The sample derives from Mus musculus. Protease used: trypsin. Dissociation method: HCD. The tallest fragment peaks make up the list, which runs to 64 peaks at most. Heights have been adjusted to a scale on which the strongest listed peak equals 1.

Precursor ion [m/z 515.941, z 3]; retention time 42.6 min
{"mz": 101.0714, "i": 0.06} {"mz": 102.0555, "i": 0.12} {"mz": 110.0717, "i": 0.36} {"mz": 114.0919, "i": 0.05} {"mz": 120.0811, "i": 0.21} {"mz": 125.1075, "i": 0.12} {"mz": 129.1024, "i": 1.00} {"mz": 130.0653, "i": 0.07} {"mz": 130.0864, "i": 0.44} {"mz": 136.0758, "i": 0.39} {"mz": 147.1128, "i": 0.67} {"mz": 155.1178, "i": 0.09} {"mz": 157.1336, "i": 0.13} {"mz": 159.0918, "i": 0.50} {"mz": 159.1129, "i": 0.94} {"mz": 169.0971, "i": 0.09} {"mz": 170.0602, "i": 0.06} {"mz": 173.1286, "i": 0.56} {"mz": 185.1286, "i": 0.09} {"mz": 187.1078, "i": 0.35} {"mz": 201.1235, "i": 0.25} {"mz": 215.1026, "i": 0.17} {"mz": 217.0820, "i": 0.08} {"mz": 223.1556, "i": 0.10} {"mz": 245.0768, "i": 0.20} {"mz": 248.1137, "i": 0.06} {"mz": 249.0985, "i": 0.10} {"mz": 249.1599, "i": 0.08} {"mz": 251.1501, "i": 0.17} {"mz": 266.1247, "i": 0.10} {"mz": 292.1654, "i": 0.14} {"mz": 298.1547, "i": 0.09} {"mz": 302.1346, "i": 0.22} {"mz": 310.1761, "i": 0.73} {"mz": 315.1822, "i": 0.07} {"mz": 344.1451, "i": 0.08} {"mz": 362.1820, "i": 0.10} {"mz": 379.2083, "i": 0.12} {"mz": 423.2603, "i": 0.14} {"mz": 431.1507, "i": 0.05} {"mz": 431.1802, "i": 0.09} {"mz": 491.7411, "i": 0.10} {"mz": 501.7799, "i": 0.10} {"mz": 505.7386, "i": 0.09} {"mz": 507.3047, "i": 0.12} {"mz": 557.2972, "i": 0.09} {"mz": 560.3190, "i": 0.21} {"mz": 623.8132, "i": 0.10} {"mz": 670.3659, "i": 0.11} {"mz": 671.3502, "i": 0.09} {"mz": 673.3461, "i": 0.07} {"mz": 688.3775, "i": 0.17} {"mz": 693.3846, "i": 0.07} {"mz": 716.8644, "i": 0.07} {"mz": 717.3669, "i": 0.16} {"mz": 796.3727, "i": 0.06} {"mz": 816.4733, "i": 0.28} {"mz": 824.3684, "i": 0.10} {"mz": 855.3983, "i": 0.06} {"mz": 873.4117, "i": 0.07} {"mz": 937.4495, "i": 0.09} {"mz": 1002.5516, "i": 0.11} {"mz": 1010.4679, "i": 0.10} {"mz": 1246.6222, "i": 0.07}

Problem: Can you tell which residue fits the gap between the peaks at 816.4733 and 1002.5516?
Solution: Observed 186.0783, residue mass 186.0793, matched to tryptophan (W).

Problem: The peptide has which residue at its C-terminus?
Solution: Lysine [K].

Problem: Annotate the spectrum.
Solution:
| m/z | ion |
|---|---|
| 147.1128 | y1 +K |
| 310.1761 | y2 +Y |
| 423.2603 | y3 +I |
| 560.3190 | y4 +H |
| 688.3775 | y5 +Q |
| 816.4733 | y6 +K |
| 1002.5516 | y7 +W |
| 501.7799 | y7²⁺ |
| 1246.6222 | y9 +DE |
| 623.8132 | y9²⁺ |
| 673.3461 | y10²⁺ +V |
| 716.8644 | y11²⁺ +S |
| 201.1235 | b2 +LS |
| 129.1024 | y1-H2O |
| 130.0864 | y1-NH3 |
| 292.1654 | y2-H2O |
| 671.3502 | y5-NH3 |
| 557.2972 | y8-H2O²⁺ |
| 173.1286 | a2 |
| 159.1129 | SV-CO internal |
| 169.0971 | SV-H2O internal |
| 187.1078 | SV internal |
| 215.1026 | VD internal |
| 217.0820 | DE-CO internal |
| 223.1556 | HI-CO internal |
| 245.0768 | DE internal |
| 251.1501 | HI internal |
| 266.1247 | QH internal |
| 302.1346 | SVD internal |
| 315.1822 | WK internal |
| 344.1451 | VDE internal |
| 379.2083 | QHI internal |
| 431.1802 | SVDE internal |
| 507.3047 | KQHI internal |
| 101.0714 | imm Q |
| 102.0555 | imm E |
| 110.0717 | imm H |
| 136.0758 | imm Y |
| 159.0918 | imm W |

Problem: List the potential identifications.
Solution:
  LSVDEWKQHIYK (confident, 99%)

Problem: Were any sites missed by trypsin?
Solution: Yes, 1; the enzyme did not cut after K7.

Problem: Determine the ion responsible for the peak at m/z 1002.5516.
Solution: Ion: y7. m/z: 1002.5516. Corresponds to the last 7 residues (WKQHIYK), charge 1+.

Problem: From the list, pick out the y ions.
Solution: y1, y2, y3, y4, y5, y6, y7, y9, y10 and y11.

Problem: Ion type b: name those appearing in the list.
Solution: b2.